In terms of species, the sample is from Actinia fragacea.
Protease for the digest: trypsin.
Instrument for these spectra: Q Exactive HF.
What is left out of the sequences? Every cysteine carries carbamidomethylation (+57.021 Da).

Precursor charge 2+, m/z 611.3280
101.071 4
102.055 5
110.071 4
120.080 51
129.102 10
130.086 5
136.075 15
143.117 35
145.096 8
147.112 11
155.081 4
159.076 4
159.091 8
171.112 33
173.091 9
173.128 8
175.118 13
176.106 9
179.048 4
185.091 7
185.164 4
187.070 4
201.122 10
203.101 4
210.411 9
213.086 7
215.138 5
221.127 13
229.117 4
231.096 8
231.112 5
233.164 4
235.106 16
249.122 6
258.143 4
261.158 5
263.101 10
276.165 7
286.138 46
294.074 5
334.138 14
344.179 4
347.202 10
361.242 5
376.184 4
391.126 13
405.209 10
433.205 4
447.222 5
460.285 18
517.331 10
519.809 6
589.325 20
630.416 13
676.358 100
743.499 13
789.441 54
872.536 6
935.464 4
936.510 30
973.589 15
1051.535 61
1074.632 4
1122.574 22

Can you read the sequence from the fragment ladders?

Precursor at m/z 611.3280 and 2+, hence neutral mass 1220.641 Da.

From a start of water plus a proton (19.018), the y ions read from the C-terminal end:
y1 175.118: +156.100 = R
y2 276.165: +101.047 = T
y3 347.202: +71.037 = A
y4 460.285: +113.083 = L/I
y5 589.325: +129.040 = E
y6 676.358: +87.033 = S
y7 789.441: +113.083 = L/I
y8 936.510: +147.069 = F
y9 1051.535: +115.025 = D
y10 1122.574: +71.039 = A
Going from the last y ion to the whole peptide (MH+): 99.07 = V

b series, N-terminal residue first, counted from a proton (1.007):
b2 171.112: +170.105 = a mass that would fit A + V, or G + L/I
b3 286.138: +115.026 = D
b4 433.205: +147.067 = F

Assigned peptide VADFLSELATR, theoretical mass 1220.640 Da. Telling L from I takes more than these masses.

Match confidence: 99%
Peak assignments: {"y6": 676.358, "y9": 1051.535, "y7": 789.441, "Imm-F": 120.080, "b3": 286.138, "a2": 143.117, "b2": 171.112, "y8": 936.510, "y10": 1122.574, "y5": 589.325, "y4": 460.285, "int(DF-CO)": 235.106, "int(ADF)": 334.138, "y1": 175.118, "int(DF)": 263.101, "a4": 405.209, "y3": 347.202, "int(LS)": 201.122, "int(AT)": 173.091, "int(AT-CO)": 145.096, "int(LS-CO)": 173.128, "y2": 276.165, "int(FL)": 261.158, "Imm-E": 102.055, "int(ADFL)": 447.222, "b4": 433.205, "int(AD)": 187.070, "int(DFL)": 376.184, "int(AD-CO)": 159.076, "int(FL-CO)": 233.164, "a3": 258.143, "int(AT-H2O)": 155.081}